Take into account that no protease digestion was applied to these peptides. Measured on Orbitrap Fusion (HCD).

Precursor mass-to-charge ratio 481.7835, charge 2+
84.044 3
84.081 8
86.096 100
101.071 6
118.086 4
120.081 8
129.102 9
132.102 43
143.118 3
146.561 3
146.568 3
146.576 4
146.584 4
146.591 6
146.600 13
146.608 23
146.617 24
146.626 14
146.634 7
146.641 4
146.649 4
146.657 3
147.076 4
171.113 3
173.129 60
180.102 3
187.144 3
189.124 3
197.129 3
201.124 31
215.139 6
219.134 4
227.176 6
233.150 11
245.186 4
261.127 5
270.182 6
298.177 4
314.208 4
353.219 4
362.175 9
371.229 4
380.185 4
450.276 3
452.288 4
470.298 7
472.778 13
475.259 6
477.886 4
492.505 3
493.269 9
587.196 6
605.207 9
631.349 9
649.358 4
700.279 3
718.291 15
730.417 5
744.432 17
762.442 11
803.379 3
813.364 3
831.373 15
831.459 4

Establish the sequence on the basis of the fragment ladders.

Precursor at m/z 481.7835 and 2+, hence neutral mass 961.552 Da.

From the C-terminus, the y series, with water plus one proton (19.018) as its origin:
y1 132.102: +113.084 = L/I
y2 233.150: +101.048 = T
y3 380.185: +147.035 = M(+15.99)
y4 493.269: +113.084 = L/I
y ion 649.358: +156.089 = possibly R, or G + V (order not shown)
y ion 762.442: +113.084 = L/I
The whole peptide (MH+) lies 200.12 above the last y ion, matching possibly L/I + S, or T + V (order not shown)

b ladder, read from the N-terminal end, beginning with a proton (1.007):
b2 201.124: +200.117 = possibly L/I + S, or T + V (order not shown)
b3 314.208: +113.084 = L/I
b4 371.229: +57.021 = G
b5 470.298: +99.069 = V
b7 730.417: +260.119 = possibly L/I + M(+15.99), or P + Y (order not shown)
b8 831.459: +101.042 = T
From: last b ion; to: whole peptide (MH+ - H2O); difference: 113.09 = L/I

These singly charged ions give only part of the sequence: (200.117 Da)LGVLM(+15.99)TL. Read L as L or I.

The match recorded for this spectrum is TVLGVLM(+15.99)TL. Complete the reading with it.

TV accounts for the 200.117 gap (calc. 200.116).
Whole peptide: calculated 961.552 Da, measured 961.552.

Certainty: firm, 99%
Interpreted peaks:
132.102	y1 +L
233.150	y2 +T
380.185	y3 +M(+15.99)
493.269	y4 +L
649.358	y6 +GV
762.442	y7 +L
201.124	b2 +TV
314.208	b3 +L
371.229	b4 +G
470.298	b5 +V
730.417	b7 +LM(+15.99)
831.459	b8 +T
215.139	y2-H2O
362.175	y3-H2O
475.259	y4-H2O
631.349	y6-H2O
744.432	y7-H2O
353.219	b4-H2O
452.288	b5-H2O
173.129	a2
472.778	prec-H2O²⁺
143.118	internal-LG-CO
171.113	internal-LG
261.127	internal-LM(+15.99)
270.182	internal-VLG
86.096	Imm-L/I